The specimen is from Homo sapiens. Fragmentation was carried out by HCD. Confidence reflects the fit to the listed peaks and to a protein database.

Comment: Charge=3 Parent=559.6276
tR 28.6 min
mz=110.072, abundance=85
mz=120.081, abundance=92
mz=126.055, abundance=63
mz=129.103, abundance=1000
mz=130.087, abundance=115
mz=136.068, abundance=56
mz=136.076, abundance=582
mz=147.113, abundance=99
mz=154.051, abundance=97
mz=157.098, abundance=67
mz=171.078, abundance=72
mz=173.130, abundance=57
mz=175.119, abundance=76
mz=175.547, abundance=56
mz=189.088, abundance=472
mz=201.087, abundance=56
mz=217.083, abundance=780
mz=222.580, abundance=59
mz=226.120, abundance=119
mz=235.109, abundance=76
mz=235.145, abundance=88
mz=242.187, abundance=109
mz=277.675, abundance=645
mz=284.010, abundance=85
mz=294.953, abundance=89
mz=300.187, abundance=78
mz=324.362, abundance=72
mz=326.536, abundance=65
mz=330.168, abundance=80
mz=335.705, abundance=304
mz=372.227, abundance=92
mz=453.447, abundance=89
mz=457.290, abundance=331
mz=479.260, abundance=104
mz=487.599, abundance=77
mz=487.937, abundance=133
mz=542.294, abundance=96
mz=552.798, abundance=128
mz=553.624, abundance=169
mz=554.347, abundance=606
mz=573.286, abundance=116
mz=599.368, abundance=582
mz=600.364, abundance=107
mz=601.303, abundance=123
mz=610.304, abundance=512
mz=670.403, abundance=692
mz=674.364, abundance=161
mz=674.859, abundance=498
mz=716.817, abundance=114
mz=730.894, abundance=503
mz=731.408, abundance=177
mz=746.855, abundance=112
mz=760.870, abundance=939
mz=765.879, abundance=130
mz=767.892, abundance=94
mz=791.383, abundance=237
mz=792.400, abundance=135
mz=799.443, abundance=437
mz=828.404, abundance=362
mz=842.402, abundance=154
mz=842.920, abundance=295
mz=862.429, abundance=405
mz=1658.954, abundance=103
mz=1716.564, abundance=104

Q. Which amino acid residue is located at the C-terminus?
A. Lysine, K.

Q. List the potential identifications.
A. SELKDFGTEAARPQK (firm)

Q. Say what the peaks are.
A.
imm. F 120.08
y1-H2O 129.10
y1-NH3 130.09
y1 147.11
a2 189.09
b2 217.08
y5++ 300.19
b3 330.17
y6++ 335.71
y3 372.23
y9++ 479.26
y13+++ 487.60
y13+++ iso1 487.94
y10++ 552.80
p-H2O+++ 553.62
b5 573.29
y5 599.37
y11-H2O++ 601.30
y11++ 610.30
y6 670.40
y12++ 674.36
y13++ 730.89
b14++ 765.88
y7 799.44